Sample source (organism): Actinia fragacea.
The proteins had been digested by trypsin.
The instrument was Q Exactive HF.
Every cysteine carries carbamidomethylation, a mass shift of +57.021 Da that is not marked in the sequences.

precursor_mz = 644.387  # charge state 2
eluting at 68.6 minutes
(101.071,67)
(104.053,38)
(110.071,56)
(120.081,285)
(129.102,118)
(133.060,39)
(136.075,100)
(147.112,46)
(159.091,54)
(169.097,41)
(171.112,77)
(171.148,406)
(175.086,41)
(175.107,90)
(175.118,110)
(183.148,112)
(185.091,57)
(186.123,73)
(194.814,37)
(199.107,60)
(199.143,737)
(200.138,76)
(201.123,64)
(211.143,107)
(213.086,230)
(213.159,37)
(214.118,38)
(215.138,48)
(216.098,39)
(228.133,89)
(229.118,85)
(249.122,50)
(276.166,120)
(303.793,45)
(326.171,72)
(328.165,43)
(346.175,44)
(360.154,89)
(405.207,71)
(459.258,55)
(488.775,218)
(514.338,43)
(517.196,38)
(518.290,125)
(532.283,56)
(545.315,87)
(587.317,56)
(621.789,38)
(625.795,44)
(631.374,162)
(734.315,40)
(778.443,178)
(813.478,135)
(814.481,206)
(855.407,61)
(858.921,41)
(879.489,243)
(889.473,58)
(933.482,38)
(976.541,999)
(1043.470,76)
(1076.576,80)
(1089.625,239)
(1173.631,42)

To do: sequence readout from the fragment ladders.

The 2+ precursor at m/z 644.387 corresponds to a neutral mass of 1286.759 Da.

The y ions, taken from the C-terminus, build up from water plus a proton (19.018):
y1 175.118: +156.100 = R
y2 276.166: +101.048 = T
y3 405.207: +129.041 = E
y4 518.290: +113.083 = L/I
y5 631.374: +113.084 = L/I
y6 778.443: +147.069 = F
y7 879.489: +101.046 = T
y8 976.541: +97.052 = P
y9 1089.625: +113.084 = L/I
The last y ion falls 198.14 short of MH+, which corresponds to maybe V + V

The steps fix [198.14 Da]LPTFLLETR, where a mass stands for residues that they leave open. Read L as L or I.

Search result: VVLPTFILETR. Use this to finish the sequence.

VV weighs 198.137, for the gap of 198.14.
Total: 1286.760 Da calculated, 1286.759 Da from the precursor.

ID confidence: very high
Matched peaks: y1 (175.118); y2 (276.166); y3 (405.207); y4 (518.290); y5 (631.374); y6 (778.443); y7 (879.489); y8 (976.541); y8²⁺ (488.775); y9 (1089.625); y9²⁺ (545.315); b2 (199.143); a2 (171.148); internal-PT-CO (171.112); internal-LP-CO (183.148); internal-PT (199.107); internal-LP (211.143); internal-VL (213.159); internal-TF (249.122); internal-PTF-H2O (328.165); internal-PTF (346.175); internal-LPTF (459.258); Imm-F (120.081)